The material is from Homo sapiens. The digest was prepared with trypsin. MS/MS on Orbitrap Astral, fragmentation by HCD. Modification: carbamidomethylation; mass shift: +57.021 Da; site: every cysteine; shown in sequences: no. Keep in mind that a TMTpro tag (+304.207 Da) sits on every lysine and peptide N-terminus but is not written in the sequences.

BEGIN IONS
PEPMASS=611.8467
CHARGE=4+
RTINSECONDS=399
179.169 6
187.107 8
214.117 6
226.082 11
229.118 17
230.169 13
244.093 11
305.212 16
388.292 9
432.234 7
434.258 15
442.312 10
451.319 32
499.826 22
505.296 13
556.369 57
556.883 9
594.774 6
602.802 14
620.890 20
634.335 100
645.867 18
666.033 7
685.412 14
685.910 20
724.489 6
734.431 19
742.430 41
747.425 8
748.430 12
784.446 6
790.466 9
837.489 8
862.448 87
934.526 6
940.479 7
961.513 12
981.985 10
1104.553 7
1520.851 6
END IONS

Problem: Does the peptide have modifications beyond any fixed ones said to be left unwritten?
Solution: No, none.

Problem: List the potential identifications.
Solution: EAELDVNEELDKK (0.99)

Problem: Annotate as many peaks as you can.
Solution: y1 451.319; y2^2+ 442.312; y3^2+ 499.826; y4^2+ 556.369; y5^2+ 620.890; y6^2+ 685.412; y7^2+ 742.430; b1 434.258; b2 505.296; b3 634.335; b4 747.425; b5 862.448; b6 961.513; internal VN 214.117; internal NE-H2O 226.082; internal LD 229.118; internal NE 244.093; internal ELDK 790.466; whole tag 305.212; y6^2+ M+1 685.910

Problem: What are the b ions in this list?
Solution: b1, b2, b3, b4, b5 and b6.

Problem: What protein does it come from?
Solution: Platelet-activating factor acetylhydrolase IB subunit beta (PAFAH1B1, P43034), residues 34 to 46.